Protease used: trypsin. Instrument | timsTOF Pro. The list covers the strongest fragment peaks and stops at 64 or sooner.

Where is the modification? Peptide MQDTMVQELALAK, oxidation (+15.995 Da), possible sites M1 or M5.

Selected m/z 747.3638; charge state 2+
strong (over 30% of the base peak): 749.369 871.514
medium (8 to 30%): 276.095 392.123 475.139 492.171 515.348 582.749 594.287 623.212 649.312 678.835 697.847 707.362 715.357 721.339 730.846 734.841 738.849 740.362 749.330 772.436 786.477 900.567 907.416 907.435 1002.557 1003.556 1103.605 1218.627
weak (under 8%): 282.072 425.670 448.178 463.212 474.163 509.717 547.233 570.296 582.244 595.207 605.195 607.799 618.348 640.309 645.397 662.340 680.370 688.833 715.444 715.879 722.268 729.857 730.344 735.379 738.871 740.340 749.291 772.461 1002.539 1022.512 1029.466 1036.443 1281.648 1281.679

It sits on M1: M[Oxidation]QDTMVQELALAK. What is seen for b4+ at 492.171, y10+ at 1103.605 and y11+ at 1218.627 fits M1 and does not fit M5.

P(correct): 0.99
Ions assigned: 276.095 = b2+; 474.163 = b4-H2O+; 475.139 = b4-NH3+; 492.171 = b4+; 515.348 = y5+; 605.195 = b5-H2O+; 623.212 = b5+; 722.268 = b6+; 738.849 = precursor-NH3++; 772.461 = y7+; 871.514 = y8+; 1002.557 = y9+; 1103.605 = y10+; 1218.627 = y11+